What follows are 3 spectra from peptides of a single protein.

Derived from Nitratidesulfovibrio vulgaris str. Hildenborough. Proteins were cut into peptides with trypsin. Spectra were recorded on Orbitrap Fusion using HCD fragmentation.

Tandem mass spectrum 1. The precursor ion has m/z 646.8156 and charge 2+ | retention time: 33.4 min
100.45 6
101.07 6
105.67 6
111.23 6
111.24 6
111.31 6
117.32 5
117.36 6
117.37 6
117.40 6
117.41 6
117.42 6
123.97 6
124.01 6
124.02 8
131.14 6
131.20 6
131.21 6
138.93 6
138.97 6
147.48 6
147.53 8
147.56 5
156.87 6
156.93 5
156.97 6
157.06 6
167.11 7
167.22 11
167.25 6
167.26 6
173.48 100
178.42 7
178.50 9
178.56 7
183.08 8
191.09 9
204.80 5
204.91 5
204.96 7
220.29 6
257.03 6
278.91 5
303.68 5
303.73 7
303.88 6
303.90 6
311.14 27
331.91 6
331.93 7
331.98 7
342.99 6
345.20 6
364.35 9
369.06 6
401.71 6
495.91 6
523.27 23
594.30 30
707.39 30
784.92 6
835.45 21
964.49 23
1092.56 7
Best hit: EAQEQLASFNR
Chance of being right: 99%
Interpreted peaks: 707.39 y6, 594.30 y5, 311.14 b3-H2O, 523.27 y4, 964.49 y8, 835.45 y7, 183.08 b2-H2O, 1092.56 y9, 101.07 imm Q

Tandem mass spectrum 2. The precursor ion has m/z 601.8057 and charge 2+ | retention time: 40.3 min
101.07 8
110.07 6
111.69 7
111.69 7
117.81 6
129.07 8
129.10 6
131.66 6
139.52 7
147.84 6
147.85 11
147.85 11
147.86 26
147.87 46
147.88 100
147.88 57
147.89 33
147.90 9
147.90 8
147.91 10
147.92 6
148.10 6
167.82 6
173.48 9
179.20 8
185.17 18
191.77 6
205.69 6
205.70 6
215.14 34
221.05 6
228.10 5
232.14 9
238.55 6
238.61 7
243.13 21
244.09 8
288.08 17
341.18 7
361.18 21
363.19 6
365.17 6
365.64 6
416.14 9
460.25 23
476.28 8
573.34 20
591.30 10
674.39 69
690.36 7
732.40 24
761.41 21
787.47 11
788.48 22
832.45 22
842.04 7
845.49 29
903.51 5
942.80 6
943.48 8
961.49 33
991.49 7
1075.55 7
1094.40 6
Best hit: GADGDITLVEGR
Chance of being right: 99%
Interpreted peaks: 674.39 y6, 460.25 y4, 361.18 y3, 573.34 y5, 787.47 y7, 416.14 b5, 232.14 y2, 129.07 b2, 101.07 a2, 244.09 b3

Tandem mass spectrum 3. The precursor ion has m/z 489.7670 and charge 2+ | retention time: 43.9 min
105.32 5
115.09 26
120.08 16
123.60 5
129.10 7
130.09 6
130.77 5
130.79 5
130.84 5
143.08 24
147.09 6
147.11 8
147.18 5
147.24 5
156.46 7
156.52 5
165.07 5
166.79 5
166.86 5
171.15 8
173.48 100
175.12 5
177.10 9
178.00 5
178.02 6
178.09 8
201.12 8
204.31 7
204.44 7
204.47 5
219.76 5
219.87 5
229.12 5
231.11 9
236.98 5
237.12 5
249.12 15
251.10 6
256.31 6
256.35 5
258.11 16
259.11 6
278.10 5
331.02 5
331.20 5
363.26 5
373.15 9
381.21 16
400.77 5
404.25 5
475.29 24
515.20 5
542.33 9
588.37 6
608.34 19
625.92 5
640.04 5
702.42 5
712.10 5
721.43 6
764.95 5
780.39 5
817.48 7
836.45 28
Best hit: AADLVQSFK
Chance of being right: 99%
Interpreted peaks: 836.45 y7, 115.09 a2, 143.08 b2, 608.34 y5, 120.08 imm F, 381.21 y3, 258.11 b3, 147.11 y1, 129.10 y1-H2O, 721.43 y6, 130.09 y1-NH3

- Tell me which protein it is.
  histidine kinase (DVU_0721, Q72E58).

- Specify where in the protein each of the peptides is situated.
  GADGDITLVEGR (485-496), EAQEQLASFNR (637-647), AADLVQSFK (757-765).

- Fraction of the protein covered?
  They account for 32 of the protein's 936 residues (3%).